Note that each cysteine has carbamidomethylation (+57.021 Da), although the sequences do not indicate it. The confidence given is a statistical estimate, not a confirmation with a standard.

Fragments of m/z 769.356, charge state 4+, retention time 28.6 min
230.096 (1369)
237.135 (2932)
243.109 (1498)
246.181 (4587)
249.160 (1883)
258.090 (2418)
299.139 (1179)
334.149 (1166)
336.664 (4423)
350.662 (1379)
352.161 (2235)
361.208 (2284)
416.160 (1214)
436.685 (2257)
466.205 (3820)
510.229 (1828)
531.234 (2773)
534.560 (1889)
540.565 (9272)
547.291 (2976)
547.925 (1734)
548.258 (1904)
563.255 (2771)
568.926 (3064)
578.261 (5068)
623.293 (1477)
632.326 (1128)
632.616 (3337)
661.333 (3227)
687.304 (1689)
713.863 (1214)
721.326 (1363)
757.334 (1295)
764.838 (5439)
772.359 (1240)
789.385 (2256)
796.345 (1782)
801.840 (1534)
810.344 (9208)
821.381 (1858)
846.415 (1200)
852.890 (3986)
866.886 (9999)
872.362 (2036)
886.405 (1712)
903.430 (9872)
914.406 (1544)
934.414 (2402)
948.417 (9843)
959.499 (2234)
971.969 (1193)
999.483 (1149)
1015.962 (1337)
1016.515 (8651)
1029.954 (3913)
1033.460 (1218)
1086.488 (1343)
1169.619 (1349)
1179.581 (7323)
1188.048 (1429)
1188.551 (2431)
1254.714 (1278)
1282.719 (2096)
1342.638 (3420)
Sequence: HVDNPHGDGRCITCIYYLNQNWDVK
P(correct): 99%
Modified residues: only the fixed ones
Chemical formula: C133H196N40O41S2
Share of listed intensity explained: 68%
Bond coverage: 17 of 24
Protein match: Prolyl hydroxylase EGLN2 (EGLN2, Q96KS0)
Taxon: Homo sapiens
Neutral mass: 3073.395 Da
What each peak is: 866.886 = b15++; 903.430 = y7; 948.417 = b16++; 540.565 = b14+++; 810.344 = b14++; 1016.515 = y8; 1179.581 = y9; 578.261 = b15+++; 246.181 = y2; 1029.954 = b17++; 466.205 = b4; 1342.638 = y10; 632.616 = b16+++; 661.333 = y5; 547.291 = y4; 237.135 = b2; 563.255 = b5; 1188.551 = y19++ M+1; 361.208 = y3; 436.685 = b8++; 789.385 = y6; 352.161 = b3; 872.362 = b8; 886.405 = y7-NH3; 243.109 = internal NQ; 1188.048 = y19++; 350.662 = b6++; 721.326 = b13-H2O++; 1086.488 = b18++; 757.334 = b7; 772.359 = y6-NH3; 416.160 = internal NWD; 334.149 = b3-H2O; 999.483 = y8-NH3

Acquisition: Taxon: Homo sapiens. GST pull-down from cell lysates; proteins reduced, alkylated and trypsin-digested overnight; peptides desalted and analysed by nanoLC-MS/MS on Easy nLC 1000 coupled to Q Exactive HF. Recorded for this sample: material: cell lysate GST pull-down; extract: GST affinity purification, tryptic peptides. Proteins were cut into peptides with trypsin. The spectra were recorded with HCD fragmentation.